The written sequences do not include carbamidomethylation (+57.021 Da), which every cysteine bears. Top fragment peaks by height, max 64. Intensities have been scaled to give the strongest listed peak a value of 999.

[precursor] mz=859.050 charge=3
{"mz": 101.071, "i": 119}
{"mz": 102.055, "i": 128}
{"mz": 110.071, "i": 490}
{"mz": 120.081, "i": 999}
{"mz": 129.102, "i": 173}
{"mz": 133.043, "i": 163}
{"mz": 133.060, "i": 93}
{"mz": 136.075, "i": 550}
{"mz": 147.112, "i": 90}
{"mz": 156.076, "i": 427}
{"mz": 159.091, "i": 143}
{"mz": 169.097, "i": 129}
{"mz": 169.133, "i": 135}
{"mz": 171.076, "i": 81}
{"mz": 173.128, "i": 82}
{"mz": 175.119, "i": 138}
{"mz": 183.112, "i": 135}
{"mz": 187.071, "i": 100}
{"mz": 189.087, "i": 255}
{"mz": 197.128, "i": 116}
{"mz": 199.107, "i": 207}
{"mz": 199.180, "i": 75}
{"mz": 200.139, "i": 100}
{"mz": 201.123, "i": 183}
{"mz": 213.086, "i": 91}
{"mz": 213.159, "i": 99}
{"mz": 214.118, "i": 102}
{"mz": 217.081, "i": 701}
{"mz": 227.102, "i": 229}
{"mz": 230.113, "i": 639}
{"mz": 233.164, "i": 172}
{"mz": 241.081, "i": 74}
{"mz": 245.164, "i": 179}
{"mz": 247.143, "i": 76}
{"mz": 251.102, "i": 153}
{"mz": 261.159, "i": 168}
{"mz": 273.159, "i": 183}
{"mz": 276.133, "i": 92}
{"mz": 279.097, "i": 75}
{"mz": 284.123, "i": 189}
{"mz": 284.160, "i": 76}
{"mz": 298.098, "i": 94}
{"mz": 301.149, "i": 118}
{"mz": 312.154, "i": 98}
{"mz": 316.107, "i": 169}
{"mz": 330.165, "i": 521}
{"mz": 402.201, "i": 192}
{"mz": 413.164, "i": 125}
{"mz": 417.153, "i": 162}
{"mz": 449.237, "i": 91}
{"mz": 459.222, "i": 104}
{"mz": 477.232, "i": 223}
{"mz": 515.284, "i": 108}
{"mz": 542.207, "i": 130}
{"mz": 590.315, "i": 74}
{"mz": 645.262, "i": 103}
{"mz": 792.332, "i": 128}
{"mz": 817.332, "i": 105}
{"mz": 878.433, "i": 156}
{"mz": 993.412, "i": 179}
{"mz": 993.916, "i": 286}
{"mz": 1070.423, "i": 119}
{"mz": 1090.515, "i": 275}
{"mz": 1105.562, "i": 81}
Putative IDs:
#1 SELFIPEGEEFQVDYFDITCH | 0.99
PTMs: only the fixed ones
Bonds covered: 10 of 20
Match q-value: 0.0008
From protein: BMA-NOAH-1, isoform a (bma-noah-1, A0A0K0J6N4)
Protein positions: 378-398
Organism: Brugia malayi
Observed mass: 2574.128 Da
Peptide ends: one end was not made by the enzyme
Residues the ladder does not order: S1-E2, P6-V13, D14-Y15, D17-I18
What each peak is: {"y1+": 156.076, "y2+": 316.107, "y3+": 417.153, "y5+": 645.262, "y6+": 792.332, "y8+": 1070.423, "y16++": 993.412, "b2+": 217.081, "b3+": 330.165, "b4+": 477.232, "b5+": 590.315, "y2-H2O+": 298.098, "b3-H2O+": 312.154, "b4-H2O+": 459.222, "a2+": 189.087, "a4+": 449.237, "int(EG)": 187.071, "int(PE-CO)": 199.107, "int(PE)": 227.102, "int(LF-CO)": 233.164, "int(DY-CO)": 251.102, "int(LF)": 261.159, "int(FQ)": 276.133, "int(DY)": 279.097, "int(PEG)": 284.123, "int(PEGE)": 413.164, "int(PEGEE)": 542.207, "Imm-Q": 101.071, "Imm-E": 102.055, "Imm-H": 110.071, "Imm-F": 120.081, "Imm-C(cam)": 133.043, "Imm-Y": 136.075, "y16++ M+1": 993.916}

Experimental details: Species: Brugia malayi. Experimental condition: material: microfilariae; time: microfilariae; treatment: PNGase F deglycosylation in 18O water; extract: total tryptic peptides (no enrichment). Protease used: trypsin. Fragmentation was carried out by HCD, with Q Exactive as the instrument.